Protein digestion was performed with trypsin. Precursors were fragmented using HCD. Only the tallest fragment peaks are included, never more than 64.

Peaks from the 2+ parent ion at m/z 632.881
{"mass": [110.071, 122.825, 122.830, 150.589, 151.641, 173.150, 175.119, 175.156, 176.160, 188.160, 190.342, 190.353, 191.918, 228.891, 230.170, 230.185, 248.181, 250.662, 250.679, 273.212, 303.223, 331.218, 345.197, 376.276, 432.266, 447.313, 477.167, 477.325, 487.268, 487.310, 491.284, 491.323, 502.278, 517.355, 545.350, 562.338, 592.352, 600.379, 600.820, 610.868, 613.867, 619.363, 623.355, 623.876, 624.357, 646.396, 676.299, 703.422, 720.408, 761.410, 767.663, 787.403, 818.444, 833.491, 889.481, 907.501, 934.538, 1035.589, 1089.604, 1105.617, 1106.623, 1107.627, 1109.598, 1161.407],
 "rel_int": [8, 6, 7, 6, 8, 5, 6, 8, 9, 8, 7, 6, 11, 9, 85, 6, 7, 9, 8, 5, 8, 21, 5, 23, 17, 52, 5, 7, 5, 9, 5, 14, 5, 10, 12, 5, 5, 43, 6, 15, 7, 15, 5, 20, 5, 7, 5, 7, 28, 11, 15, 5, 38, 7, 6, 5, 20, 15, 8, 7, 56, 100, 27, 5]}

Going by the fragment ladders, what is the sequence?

Precursor neutral mass is 1263.747 Da (m/z 632.881, charge state 2+).

y series, C-terminal end first, starting from the mass of water plus a proton (19.018):
y1 376.276: +357.258 = K(+229.16)
y2 447.313: +71.037 = A
y3 562.338: +115.025 = D
y4 619.363: +57.025 = G
y5 720.408: +101.045 = T
y6 833.491: +113.083 = L/I
y7 934.538: +101.047 = T
Step from the final y ion to the whole peptide (MH+): 330.22 = T with the terminal +229.16

Here is the b series, read from the N-terminus and starting from a proton (1.007):
b1 331.218: +330.211 = T with the terminal +229.16
b2 432.266: +101.048 = T
b3 545.350: +113.084 = L/I
b4 646.396: +101.046 = T
b5 703.422: +57.026 = G
b6 818.444: +115.022 = D
b7 889.481: +71.037 = A
From the final b ion to the whole peptide (MH+ minus water): 357.26 = K(+229.16)

The peptide [+229.1629]-TTITGDAK[+229.1629] is the match, with a theoretical mass of 1263.744 Da. Telling L from I takes more than these masses.

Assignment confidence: 99%
Identified fragments: {"intact tag": 230.170, "y2": 447.313, "b6": 818.444, "y5": 720.408, "y1": 376.276, "b1": 331.218, "y7": 934.538, "parent-H2O++": 623.876, "b2": 432.266, "y4": 619.363, "b3": 545.350, "a3": 517.355, "a1": 303.223, "y6": 833.491, "b5": 703.422, "b4": 646.396, "b7": 889.481, "y3": 562.338}